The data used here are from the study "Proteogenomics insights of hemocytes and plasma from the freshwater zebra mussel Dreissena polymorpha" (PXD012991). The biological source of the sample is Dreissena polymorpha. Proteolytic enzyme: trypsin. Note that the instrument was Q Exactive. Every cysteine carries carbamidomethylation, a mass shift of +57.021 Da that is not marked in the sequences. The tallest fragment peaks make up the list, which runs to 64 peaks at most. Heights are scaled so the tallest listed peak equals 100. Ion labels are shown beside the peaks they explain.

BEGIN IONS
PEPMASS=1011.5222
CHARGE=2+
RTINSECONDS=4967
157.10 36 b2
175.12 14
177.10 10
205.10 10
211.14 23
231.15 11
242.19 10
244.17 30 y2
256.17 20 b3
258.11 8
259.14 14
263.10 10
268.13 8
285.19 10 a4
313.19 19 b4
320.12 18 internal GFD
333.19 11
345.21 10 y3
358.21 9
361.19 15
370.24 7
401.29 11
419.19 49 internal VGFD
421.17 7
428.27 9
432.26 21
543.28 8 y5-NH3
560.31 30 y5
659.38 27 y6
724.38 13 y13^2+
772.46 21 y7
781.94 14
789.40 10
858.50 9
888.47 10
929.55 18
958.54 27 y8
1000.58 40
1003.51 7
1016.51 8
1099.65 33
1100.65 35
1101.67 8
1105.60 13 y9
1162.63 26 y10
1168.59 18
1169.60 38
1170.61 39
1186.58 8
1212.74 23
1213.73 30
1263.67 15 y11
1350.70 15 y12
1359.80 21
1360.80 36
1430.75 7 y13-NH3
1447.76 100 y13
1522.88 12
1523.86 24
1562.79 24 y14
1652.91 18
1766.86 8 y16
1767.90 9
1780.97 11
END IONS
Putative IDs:
* GVVGFDPSTGFWLVQSTPK, 0.99
Modified residues: none
Molecular formula: C95H140N22O27
Theoretical neutral mass: 2021.0258 Da
Bonds covered: 15 of 18
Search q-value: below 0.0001
Source protein: Uncharacterized protein (DPMN_145833, A0A9D4F4T3)
Protein positions: 65-83
Probably co-isolated: LKQEYFLVAATLQDIIR, 2+, precursor 1011.07. Ions: 175.12 = y1 | 242.19 = b2 | 370.24 = b3 | 401.29 = y3 | 858.50 = y7 | 1000.58 = y9 | 1099.65 = y10 | 1212.74 = y11 | 1359.80 = y12